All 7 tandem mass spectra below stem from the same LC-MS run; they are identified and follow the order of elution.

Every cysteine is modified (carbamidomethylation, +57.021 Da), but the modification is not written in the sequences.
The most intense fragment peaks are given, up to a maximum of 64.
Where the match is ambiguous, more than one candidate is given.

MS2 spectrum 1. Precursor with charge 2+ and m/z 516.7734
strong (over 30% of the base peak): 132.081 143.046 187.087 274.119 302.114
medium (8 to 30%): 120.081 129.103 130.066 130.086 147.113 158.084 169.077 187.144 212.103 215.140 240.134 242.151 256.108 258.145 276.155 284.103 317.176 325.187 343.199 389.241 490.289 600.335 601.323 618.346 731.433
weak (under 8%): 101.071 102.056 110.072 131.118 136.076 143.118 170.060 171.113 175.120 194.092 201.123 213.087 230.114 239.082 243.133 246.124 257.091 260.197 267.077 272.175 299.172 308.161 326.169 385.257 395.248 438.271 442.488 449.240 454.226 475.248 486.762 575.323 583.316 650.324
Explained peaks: 147.11: y1 | 276.16: y2 | 389.24: y3 | 490.29: y4 | 618.35: y5 | 731.43: y6 | 302.11: b2 | 129.10: y1-18 | 130.09: y1-17 | 258.15: y2-18 | 600.34: y5-18 | 601.32: y5-17 | 284.10: b2-18 | 274.12: a2 | 187.14: int TI-28 | 212.10: int QT-18 | 215.14: int TI | 230.11: int QT | 242.15: int IQ | 243.13: int IE | 325.19: int IQT-18 | 343.20: int IQT | 101.07: imm Q | 102.06: imm E
Peptide: DWIQTIEK - 99%
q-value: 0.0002; Source protein: Hydrolase, TatD family (FUT82_06230, A0A0B7GR35); Location: 75-82

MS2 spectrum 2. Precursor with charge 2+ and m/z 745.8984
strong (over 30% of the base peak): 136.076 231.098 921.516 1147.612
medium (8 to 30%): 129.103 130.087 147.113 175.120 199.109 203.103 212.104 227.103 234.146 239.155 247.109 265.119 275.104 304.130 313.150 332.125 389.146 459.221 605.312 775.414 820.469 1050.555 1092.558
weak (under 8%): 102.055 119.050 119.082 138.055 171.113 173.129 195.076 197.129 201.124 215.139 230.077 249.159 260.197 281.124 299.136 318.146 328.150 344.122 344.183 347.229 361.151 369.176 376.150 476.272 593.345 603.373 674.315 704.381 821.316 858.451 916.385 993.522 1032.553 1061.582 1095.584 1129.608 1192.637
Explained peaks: 175.12: y1 | 593.35: y5 | 820.47: y8 | 921.52: y9 | 1050.56: y10 | 1147.61: y11 | 231.10: b2 | 344.18: b3 | 1032.55: y10-18 | 1129.61: y11-18 | 203.10: a2 | 328.15: int PET | 102.06: imm E
Peptide: TEIPETGGLTGFIR - 99%
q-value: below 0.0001; Source protein: MinD/ParA family protein (FUT82_15805, A0A0B7GXB9); Location: 272-285
Further peaks fit a co-eluting peptide: EYGGAGGDNLM[Oxidation]YAM[Oxidation]AVEELSK/3 at m/z 746.33, with 147.11: y1 | 234.15: y2 | 347.23: y3 | 476.27: y4 | 605.31: y5 | 704.38: y6

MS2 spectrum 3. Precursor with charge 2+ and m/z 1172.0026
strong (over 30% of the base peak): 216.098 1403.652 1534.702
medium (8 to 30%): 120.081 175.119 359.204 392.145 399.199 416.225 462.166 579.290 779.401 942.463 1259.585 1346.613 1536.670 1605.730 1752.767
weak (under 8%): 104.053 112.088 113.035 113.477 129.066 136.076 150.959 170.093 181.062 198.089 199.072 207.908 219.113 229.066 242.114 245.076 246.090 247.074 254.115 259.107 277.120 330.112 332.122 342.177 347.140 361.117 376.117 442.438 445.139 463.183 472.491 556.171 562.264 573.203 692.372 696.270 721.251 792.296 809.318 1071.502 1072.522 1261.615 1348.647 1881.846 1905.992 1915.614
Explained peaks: 175.12: y1 | 359.20: y3 | 416.23: y4 | 579.29: y5 | 692.37: y6 | 779.40: y7 | 942.46: y8 | 1071.50: y9 | 1259.59: y11 | 1346.61: y12 | 1403.65: y13 | 1534.70: y14 | 1605.73: y15 | 1752.77: y16 | 1881.85: y17 | 216.10: b2 | 347.14: b3 | 462.17: b4 | 809.32: b7 | 342.18: y3-17 | 399.20: y4-17 | 562.26: y5-17 | 198.09: b2-18 | 199.07: b2-17 | 330.11: b3-17 | 445.14: b4-17 | 573.20: b5-18 | 721.25: b6-17 | 792.30: b7-17 | 219.11: int FA | 242.11: int GPS | 245.08: int DE | 246.09: int NM | 247.07: int MD | 259.11: int EF-18 | 277.12: int EF | 361.12: int NMD | 376.12: int MDE | 392.15: int DEF | 463.18: int DEFA | 104.05: imm M | 112.09: imm R-17 | 120.08: imm F | 136.08: imm Y
Peptide: TNMDEFAMGSSTEYSIYGPSR - 99%
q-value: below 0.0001; Source protein: Glutamyl-tRNA(Gln) amidotransferase subunit A (gatA, A0A0B7GXQ5); Location: 125-145

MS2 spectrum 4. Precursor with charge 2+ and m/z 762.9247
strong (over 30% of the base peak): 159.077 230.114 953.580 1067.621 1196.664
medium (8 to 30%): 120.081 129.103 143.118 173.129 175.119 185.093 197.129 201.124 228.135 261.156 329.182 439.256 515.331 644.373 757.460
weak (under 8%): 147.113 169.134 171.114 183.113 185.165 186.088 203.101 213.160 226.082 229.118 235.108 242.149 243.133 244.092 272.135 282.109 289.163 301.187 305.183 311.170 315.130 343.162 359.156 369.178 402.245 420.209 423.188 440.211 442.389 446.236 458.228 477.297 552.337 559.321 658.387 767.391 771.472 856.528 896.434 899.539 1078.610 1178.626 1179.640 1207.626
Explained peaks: 175.12: y1 | 289.16: y2 | 402.25: y3 | 515.33: y4 | 644.37: y5 | 757.46: y6 | 856.53: y7 | 953.58: y8 | 477.30: y8^2 | 1067.62: y9 | 1196.66: y10 | 159.08: b2 | 230.11: b3 | 329.18: b4 | 458.23: b5 | 272.14: y2-17 | 1179.64: y10-17 | 311.17: b4-18 | 440.21: b5-18 | 301.19: a4 | 143.12: int AV-28 | 169.13: int PV-28 | 171.11: int AV | 185.17: int VI-28 | 197.13: int PV | 201.12: int VE-28 | 213.16: int VI | 226.08: int EN-18 | 229.12: int VE | 242.15: int AAV | 243.13: int IE | 244.09: int EN | 343.16: int VEN | 439.26: int PVIE | 552.34: int PVIEI
Peptide: SAAVENPVIEILNR - 99%
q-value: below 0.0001; Source protein: Flagellar motor switch protein FliN (fliN, A0A0B7H0B5); Location: 64-77
Further peaks fit a co-eluting peptide: LNASDKETGLDFVEFSLDGTK/3 at m/z 762.71, with 147.11: y1 | 228.14: b2 | 305.18: y3 | 420.21: y4 | 767.39: y7 | 896.43: y8

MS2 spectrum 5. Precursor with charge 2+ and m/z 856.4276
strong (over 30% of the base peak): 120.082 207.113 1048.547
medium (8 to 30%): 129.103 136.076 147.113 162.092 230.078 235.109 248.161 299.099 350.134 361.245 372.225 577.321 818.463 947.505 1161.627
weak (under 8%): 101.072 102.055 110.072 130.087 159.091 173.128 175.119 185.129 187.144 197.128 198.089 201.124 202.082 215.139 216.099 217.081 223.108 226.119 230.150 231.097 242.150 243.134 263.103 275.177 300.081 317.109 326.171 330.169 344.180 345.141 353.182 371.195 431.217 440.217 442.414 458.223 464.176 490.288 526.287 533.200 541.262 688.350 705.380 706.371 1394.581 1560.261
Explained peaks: 147.11: y1 | 248.16: y2 | 361.25: y3 | 490.29: y4 | 577.32: y5 | 705.38: y6 | 818.46: y7 | 947.51: y8 | 1048.55: y9 | 1161.63: y10 | 235.11: b2 | 350.13: b3 | 464.18: b4 | 129.10: y1-18 | 130.09: y1-17 | 230.15: y2-18 | 688.35: y6-17 | 533.20: b5-18 | 207.11: a2 | 173.13: int SL-28 | 187.14: int LT-28 | 197.13: int LT-18 | 198.09: int QS-18 | 201.12: int SL | 202.08: int NS | 215.14: int LT | 216.10: int QS | 217.08: int SE | 230.08: int DN | 231.10: int TE | 242.15: int LQ | 243.13: int EL | 263.10: int FD | 299.10: int DNS-18 | 317.11: int DNS | 326.17: int LTE-18 | 330.17: int SEL | 344.18: int LTE | 345.14: int QSE | 353.18: int ELQ-18 | 371.20: int ELQ | 431.22: int SLTE | 458.22: int ELQS | 101.07: imm Q | 102.06: imm E | 120.08: imm F
Peptide: SFDNSLTELQSELTK - 99%
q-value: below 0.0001

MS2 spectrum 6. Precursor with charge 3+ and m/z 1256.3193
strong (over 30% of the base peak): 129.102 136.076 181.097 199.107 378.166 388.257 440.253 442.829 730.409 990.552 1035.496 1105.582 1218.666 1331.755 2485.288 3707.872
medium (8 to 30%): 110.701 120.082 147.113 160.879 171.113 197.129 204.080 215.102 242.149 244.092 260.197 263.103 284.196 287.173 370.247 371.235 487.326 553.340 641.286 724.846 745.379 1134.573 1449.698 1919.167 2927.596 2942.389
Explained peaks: 147.11: y1 | 260.20: y2 | 388.26: y3 | 487.33: y4 | 730.41: y6 | 990.55: y8 | 1105.58: y9 | 1218.67: y10 | 1331.76: y11 | 215.10: b2 | 378.17: b3 | 1035.50: b9 | 1134.57: b10 | 129.10: y1-18 | 370.25: y3-18 | 371.24: y3-17 | 1449.70: b13-18 | 171.11: int PT-28 | 181.10: int PT-18 | 199.11: int PT | 242.15: int IQ | 244.09: int NE | 263.10: int DF | 287.17: int TGK | 440.25: int PTIQ | 120.08: imm F | 136.08: imm Y
Peptide: VDYITGKEEVTTMPTIQLEDTALIDFINEVQLK - 90%
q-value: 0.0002; Source protein: 5'-nucleotidase, C-terminal domain protein (Modular protein) (FUT82_02800, A0A0B7GW18); Location: 376-408

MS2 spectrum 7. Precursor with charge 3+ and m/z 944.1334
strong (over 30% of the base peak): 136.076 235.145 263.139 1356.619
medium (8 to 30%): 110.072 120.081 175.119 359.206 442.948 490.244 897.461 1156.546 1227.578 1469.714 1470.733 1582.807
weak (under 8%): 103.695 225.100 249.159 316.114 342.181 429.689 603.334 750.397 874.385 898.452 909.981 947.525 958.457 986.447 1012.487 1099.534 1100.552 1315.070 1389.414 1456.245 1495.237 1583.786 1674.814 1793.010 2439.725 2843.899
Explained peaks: 175.12: y1 | 359.21: y3 | 490.24: y4 | 603.33: y5 | 750.40: y6 | 897.46: y7 | 1012.49: y8 | 1099.53: y9 | 1156.55: y10 | 1227.58: y11 | 1356.62: y12 | 1469.71: y13 | 1582.81: y14 | 263.14: b2 | 1674.81: b15 | 342.18: y3-17 | 958.46: b18-18^2 | 235.15: a2 | 225.10: int SH | 316.11: int DEA | 110.07: imm H | 120.08: imm F | 136.08: imm Y
Peptide: VYIGYDEALSHLIEAGSDFFLMPSR - 99%
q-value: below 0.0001; Source protein: Glycogen synthase (glgA, A0A0B7GT63); Location: 361-385

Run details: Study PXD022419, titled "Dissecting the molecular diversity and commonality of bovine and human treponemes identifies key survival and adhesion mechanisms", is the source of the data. The proteins were cleaved with trypsin. The spectra were recorded on Q Exactive.